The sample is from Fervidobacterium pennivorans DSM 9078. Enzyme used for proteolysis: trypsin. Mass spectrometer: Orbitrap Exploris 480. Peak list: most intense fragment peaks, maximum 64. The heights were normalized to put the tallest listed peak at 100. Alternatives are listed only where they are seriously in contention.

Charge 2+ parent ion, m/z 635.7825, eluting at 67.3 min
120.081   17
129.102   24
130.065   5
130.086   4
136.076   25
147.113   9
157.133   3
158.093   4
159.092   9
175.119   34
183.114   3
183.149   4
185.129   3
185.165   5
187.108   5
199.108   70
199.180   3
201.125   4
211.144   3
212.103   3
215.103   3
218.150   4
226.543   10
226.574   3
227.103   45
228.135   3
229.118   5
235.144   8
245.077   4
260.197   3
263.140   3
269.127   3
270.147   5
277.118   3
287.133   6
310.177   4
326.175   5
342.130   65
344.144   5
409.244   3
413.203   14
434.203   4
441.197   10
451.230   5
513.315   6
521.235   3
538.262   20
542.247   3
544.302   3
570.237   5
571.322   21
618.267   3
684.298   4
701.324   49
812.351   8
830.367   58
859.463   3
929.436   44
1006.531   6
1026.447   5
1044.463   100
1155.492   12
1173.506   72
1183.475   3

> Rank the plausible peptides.
- PEDVEYSFER, 0.99

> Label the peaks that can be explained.
  175.12 y1+
  451.23 y3+
  538.26 y4+
  701.32 y5+
  830.37 y6+
  929.44 y7+
  1044.46 y8+
  1173.51 y9+
  227.10 b2+
  342.13 b3+
  441.20 b4+
  570.24 b5+
  158.09 y1-NH3+
  287.13 y2-NH3+
  434.20 y3-NH3+
  521.24 y4-NH3+
  684.30 y5-NH3+
  812.35 y6-H2O+
  1026.45 y8-H2O+
  1155.49 y9-H2O+
  199.11 a2+
  413.20 a4+
  542.25 a5+
  187.11 internal DV-CO
  201.13 internal VE-CO
  215.10 internal DV
  229.12 internal VE
  245.08 internal ED
  277.12 internal FE
  344.14 internal EDV
  120.08 immonium F
  136.08 immonium Y

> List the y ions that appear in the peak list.
y1, y3, y4, y5, y6, y7, y8 and y9.

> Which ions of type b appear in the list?
b2, b3, b4 and b5.

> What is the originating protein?
ABC-type dipeptide transport system, periplasmic component (Ferpe_2007, H9UEW1), residues 110 to 119; number of other genes with the same peptide: 1.

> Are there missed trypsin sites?
No site was missed.